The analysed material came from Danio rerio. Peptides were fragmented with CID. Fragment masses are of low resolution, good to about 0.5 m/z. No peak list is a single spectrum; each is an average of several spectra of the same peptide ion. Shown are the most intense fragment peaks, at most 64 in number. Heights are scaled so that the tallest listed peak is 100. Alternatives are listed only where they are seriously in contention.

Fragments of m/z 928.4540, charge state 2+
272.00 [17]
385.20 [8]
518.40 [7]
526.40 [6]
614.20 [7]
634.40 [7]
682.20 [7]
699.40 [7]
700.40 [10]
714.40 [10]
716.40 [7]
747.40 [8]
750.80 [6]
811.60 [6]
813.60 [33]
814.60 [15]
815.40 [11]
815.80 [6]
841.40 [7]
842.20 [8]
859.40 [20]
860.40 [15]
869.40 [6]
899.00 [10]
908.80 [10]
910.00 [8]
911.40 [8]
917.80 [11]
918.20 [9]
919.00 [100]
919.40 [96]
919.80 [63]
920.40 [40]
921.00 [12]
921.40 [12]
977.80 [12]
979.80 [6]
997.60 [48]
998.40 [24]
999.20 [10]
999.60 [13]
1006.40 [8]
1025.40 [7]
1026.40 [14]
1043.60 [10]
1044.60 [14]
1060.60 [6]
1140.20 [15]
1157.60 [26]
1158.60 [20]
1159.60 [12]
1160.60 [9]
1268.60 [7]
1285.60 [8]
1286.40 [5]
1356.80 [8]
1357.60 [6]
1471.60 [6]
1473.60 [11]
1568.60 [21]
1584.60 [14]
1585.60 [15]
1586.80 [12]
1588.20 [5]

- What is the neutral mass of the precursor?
  1854.893 Da, where the mass equals 2 times (m/z − 1.00728).

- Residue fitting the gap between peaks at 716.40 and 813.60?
  Subtraction gives 97.20, which matches the residue mass of proline (P) (97.05).

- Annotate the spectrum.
  919.00 parent-H2O++ | 997.60 y9 | 813.60 y7 | 1157.60 y10 | 998.40 y9 iso1 | 859.40 b8 | 1158.60 y10 iso1 | 272.00 y2 | 1585.60 b15 iso1 | 1584.60 b15 | 1026.40 b10-NH3 | 714.40 y13++ | 1043.60 b10 | 385.20 y3 | 1356.80 y12 | 1285.60 y11 | 842.20 b8-NH3 | 1268.60 y11-NH3 | 841.40 b8-H2O | 1025.40 b10-H2O | 682.20 b7-NH3 | 716.40 y6 | 634.40 y11-H2O++ | 1471.60 b14 | 1286.40 y11 iso1

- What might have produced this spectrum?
  LDEAAAQC[Carbamidomethyl]PSPPSFIPR (confidence 99%)

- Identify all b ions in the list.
  b8, b10, b14 and b15.